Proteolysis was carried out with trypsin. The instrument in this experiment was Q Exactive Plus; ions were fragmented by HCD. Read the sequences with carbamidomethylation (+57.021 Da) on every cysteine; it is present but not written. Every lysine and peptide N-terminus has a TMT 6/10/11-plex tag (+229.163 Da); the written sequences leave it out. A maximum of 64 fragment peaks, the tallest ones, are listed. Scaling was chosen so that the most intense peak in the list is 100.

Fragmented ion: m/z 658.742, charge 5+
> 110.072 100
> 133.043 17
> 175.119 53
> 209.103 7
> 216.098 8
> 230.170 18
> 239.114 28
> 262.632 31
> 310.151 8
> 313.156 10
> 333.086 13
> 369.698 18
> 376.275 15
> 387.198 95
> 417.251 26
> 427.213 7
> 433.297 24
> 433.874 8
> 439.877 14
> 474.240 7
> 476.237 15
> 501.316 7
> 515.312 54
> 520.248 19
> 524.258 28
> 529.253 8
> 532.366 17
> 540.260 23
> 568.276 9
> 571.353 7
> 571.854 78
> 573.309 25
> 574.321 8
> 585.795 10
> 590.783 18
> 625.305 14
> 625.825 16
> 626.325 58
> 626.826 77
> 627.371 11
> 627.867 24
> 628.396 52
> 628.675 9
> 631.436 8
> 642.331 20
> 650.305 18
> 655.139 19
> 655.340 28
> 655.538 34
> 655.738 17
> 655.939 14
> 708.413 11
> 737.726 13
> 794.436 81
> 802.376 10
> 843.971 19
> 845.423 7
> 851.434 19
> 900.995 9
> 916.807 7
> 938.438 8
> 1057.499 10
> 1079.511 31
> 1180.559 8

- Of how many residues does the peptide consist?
  Its length is 25 residues.

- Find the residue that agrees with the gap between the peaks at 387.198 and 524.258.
  The gap equals 137.060 and corresponds to histidine (H), which has a residue mass of 137.059.

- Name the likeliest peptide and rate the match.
  MDKPVILCGDVNTAHTPEDLTHPDR (confidence 99%)

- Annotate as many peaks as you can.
  Imm-H = 110.072, y3 = 387.198, b10++ = 794.436, b6++ = 571.854, b5++ = 515.312, y1 = 175.119, b7++ = 628.396, precursor-NH3^5 13C = 655.538, y4++ = 262.632, y9 = 1079.511, precursor-NH3^5 = 655.340, y4 = 524.258, int HT = 239.114, b3++ = 417.251, y9++ = 540.260, b19+++ = 851.434, b11++ = 843.971, precursor-H2O^5 = 655.139, y11-H2O++ = 650.305, cleaved tag = 230.170, y10++ = 590.783, y6++ = 369.698, precursor-NH3^5 13C2 = 655.738, Imm-C(cam) = 133.043, b2 = 476.237, y11+++ = 439.877, y5 = 625.305, precursor-NH3^5 13C3 = 655.939, b16+++ = 737.726, int CGD = 333.086, b8++ = 708.413, y14++ = 802.376, y5++ = 313.156, y15+++ = 568.276, b12++ = 900.995, y10 = 1180.559, int NT = 216.098, int TAH = 310.151, int AH = 209.103, y7++ = 427.213

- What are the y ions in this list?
  y1, y3, y4, y5, y6, y7, y9, y10, y11, y14 and y15.

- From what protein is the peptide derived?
  Exodeoxyribonuclease III (xth, A0A6P1ZCX0), residues 142 to 166.

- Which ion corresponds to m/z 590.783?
  The ion y10++ accounts for m/z 590.783: the last 10 residues (TPEDLTHPDR), charge 2+.

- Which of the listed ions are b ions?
  b2, b3, b5, b6, b7, b8, b10, b11, b12, b16 and b19.